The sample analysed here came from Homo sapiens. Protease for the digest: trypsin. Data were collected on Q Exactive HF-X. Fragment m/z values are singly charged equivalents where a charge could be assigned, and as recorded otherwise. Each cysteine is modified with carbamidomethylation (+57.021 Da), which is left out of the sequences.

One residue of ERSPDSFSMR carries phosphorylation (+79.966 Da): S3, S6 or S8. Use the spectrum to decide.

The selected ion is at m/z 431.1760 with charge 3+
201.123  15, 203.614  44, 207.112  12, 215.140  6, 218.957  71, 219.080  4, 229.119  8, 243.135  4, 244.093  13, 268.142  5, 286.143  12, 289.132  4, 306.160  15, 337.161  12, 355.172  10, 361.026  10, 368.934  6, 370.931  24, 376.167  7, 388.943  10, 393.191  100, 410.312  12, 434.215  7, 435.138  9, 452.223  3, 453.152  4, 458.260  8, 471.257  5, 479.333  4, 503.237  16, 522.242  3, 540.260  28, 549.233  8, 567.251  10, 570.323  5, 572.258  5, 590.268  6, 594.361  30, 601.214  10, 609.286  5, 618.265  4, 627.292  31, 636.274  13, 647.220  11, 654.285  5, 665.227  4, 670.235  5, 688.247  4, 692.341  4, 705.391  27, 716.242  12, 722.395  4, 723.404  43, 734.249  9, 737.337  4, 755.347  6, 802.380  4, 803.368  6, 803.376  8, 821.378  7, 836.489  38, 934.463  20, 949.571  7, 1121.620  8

The site turns out to be S3: ERS[+79.9663]PDSFSMR. b_3 at 453.152, y_5 at 627.292 and b_5 at 665.227: consistent with S3, not with S6. What is seen for y_3 at 393.191, y_4 at 540.260 and y_5 at 627.292 fits S3 and does not fit S8.

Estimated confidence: secure
Marked peaks:
- 393.191: y_3
- 627.292: y_5
- 540.260: y_4
- 306.160: y_2
- 647.220: b_5-H2O
- 567.251: b_5-H3PO4
- 355.172: b_3-H3PO4
- 734.249: b_6-H2O
- 435.138: b_3-H2O
- 376.167: y_3-NH3
- 609.286: y_5-H2O
- 654.285: b_6-H3PO4
- 268.142: b_2-H2O
- 453.152: b_3
- 289.132: y_2-NH3
- 665.227: b_5
- 452.223: b_4-H3PO4